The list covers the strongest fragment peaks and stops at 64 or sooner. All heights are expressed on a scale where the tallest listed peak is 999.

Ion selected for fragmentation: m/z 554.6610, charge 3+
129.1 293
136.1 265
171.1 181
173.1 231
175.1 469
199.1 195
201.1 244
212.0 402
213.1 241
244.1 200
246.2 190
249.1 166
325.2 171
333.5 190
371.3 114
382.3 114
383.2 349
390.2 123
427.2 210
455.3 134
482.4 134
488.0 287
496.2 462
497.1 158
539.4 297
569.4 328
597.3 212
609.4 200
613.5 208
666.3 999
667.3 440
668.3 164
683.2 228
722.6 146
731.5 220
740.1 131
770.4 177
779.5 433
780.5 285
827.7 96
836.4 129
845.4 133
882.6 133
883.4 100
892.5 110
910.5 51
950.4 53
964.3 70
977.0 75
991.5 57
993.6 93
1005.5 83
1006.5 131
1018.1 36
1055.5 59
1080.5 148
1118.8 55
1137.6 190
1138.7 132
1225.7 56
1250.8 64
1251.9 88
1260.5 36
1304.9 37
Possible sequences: {"LSPNLGSTLIGILHAR": "99%"}
Formula: C74H128N22O21; Calculated mass: 1660.9624 Da; Share of listed intensity explained: 51%; Neutral mass: 1660.961 Da; Order taken from the database: L1-S2, G6-S7
Fragment assignments: 175.1 y1, 246.2 y2, 383.2 y3, 496.2 y4, 609.4 y5, 666.3 y6, 779.5 y7, 390.2 y7++, 892.5 y8, 993.6 y9, 1137.6 y11, 569.4 y11++, 1250.8 y12, 683.2 y13++, 731.5 y14++, 201.1 b2, 770.4 b8, 722.6 y14-H2O++, 173.1 a2, 497.1 y4 isotope, 667.3 y6 isotope, 780.5 y7 isotope, 1138.7 y11 isotope

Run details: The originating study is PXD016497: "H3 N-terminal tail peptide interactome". Derived from Xenopus laevis. Conditions of this sample: material: egg extract; extract: biotinylated H3.3 N-terminal tail peptide pull-down, streptavidin beads. Protease for the digest: trypsin. The peptide ions were fragmented by HCD; the mass spectrometer was Orbitrap Fusion. Low-resolution MS/MS; allow 0.5 m/z on fragment masses.